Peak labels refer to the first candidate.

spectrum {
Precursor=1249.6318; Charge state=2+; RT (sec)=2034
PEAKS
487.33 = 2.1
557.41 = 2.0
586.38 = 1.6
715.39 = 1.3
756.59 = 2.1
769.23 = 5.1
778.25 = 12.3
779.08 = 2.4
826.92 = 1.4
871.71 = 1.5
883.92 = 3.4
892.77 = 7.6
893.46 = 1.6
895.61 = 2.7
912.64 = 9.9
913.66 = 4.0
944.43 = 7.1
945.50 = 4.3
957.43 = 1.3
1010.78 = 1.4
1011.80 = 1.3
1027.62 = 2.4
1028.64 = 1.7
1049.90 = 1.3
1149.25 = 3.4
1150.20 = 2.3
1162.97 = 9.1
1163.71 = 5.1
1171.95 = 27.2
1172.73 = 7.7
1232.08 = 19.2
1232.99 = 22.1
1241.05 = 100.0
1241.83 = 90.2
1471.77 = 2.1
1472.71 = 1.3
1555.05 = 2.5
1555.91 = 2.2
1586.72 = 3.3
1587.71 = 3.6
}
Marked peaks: y4 (557.41) | y7 +QIN (912.64) | y8 +D (1027.62) | y13 (1555.05) | y13 2+ (778.25) | y16 2+ +GGD (892.77) | b4 (487.33) | b5 +V (586.38) | b6 +E (715.39) | b9 +GGD (944.43) | b14 (1471.77) | b15 +D (1586.72) | b21 2+ (1162.97) | y7-NH3 (895.61) | precursor-H2O 2+ (1241.05) | y7 isotope (913.66) | b9 isotope (945.50) | y8 isotope (1028.64) | b14 isotope (1472.71) | y13 isotope (1555.91) | b15 isotope (1587.71)
Call: TTHFVEGGDAGNREDQINRLIR (very likely)
Mods: none | Chemical formula: C104H168N36O36 | Protein match: Large ribosomal subunit protein uL30 (RPL7, P18124) | Residues: 224-245 | Precursor neutral mass: 2497.249 Da

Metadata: Source organism: Homo sapiens. Sample details: strain: HEK293T; material: cells; extract: GFP-Trap immunoprecipitate, on-bead tryptic digest. The proteins underwent trypsin digestion. Instrument = Orbitrap Fusion; fragmentation = HCD. Fragment masses are of low resolution, good to about 0.5 m/z.